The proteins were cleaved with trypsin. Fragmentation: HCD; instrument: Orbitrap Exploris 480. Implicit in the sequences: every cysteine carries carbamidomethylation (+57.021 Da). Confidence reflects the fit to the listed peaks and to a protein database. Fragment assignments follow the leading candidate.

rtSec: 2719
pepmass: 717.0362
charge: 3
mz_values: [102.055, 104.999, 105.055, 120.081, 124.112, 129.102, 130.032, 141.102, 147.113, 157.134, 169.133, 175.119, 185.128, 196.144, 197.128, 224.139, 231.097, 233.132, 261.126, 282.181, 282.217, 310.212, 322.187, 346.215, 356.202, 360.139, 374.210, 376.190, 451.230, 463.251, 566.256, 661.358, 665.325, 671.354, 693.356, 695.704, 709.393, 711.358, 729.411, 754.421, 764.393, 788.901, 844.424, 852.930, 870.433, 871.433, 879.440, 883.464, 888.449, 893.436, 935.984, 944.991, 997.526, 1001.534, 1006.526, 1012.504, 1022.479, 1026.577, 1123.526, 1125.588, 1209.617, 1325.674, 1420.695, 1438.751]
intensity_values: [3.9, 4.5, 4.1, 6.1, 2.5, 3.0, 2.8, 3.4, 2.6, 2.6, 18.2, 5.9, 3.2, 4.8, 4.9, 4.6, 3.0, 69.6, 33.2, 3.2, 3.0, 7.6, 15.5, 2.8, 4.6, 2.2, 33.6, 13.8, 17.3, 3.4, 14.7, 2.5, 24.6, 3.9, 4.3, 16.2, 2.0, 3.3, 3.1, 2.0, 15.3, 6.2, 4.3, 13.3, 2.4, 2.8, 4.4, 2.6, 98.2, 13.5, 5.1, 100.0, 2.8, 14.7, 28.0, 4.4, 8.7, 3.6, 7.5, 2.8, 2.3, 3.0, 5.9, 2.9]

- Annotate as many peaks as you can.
  175.119	y1
322.187	y2
451.230	y3
566.256	y4
665.325	y5
764.393	y6
893.436	y7
1022.479	y8
1123.526	y9
1420.695	y12
788.901	y13++
852.930	y14++
888.449	y15++
944.991	y16++
1001.534	y17++
261.126	b2
374.210	b3
729.411	b6
1026.577	b9
693.356	b12++
844.424	y14-NH3++
879.440	y15-H2O++
935.984	y16-H2O++
197.128	b2-CH4SO
310.212	b3-CH4SO
356.202	b3-H2O
233.132	a2
346.215	a3
695.704	prec-CH4SO+++
711.358	prec-NH3+++
157.134	internal IA-CO
185.128	internal IA
231.097	internal TE
360.139	internal TEE
102.055	Imm-E
120.081	Imm-F

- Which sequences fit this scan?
  M(ox)LIAQRPSLTEEVVDEFR 0.99